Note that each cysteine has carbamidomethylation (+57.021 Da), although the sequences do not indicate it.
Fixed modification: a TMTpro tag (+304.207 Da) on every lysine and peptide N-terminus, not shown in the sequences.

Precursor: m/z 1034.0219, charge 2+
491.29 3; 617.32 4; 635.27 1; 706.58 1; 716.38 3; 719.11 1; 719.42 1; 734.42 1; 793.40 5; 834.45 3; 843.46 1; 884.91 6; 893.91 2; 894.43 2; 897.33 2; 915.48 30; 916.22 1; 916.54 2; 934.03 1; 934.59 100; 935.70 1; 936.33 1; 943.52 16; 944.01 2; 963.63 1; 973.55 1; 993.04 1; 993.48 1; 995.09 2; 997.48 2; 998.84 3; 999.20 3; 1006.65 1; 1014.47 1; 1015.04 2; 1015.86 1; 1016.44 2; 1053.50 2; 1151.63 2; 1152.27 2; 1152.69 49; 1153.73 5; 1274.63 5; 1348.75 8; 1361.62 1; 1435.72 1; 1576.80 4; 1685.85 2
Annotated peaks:
915.48	y8
1274.63	y11 +PYV
1576.80	y14 +SQS
491.29	b1 +W
793.40	b4 +SQS
1053.50	b6 +PY
1152.69	b7 +V
1348.75	b9 +PV
1435.72	b10 +S
1685.85	b12 +SY
943.52	b14(2+) +TV
1153.73	b7 M+1
Leading candidate: WSQSPYVPVSSYTVY - 99%
Mods: only the fixed ones | Formula: C92[13C]7H140N18[15N]2O28 | Calculated monoisotopic mass: 2066.0321 Da | Mass error: -1.4 ppm | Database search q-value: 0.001 | Protein: Ring canal kelch-like protein (KY5_0169, A0A291Q108) | Position in protein: 268-282 | Taxon: Streptomyces formicae | Order not fixed by the main ion series: S2-S4, P5-Y6, P8-V9, S11-Y12, T13-V14

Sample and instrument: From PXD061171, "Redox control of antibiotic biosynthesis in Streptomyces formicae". Sample from Streptomyces formicae. Recorded for this sample: material: whole-cell biomass; medium: SFM agar; time: 5 days growth. The proteins had been digested by trypsin. The instrument in this experiment was Orbitrap Eclipse; ions were fragmented by CID. Low-resolution MS/MS; allow 0.5 m/z on fragment masses.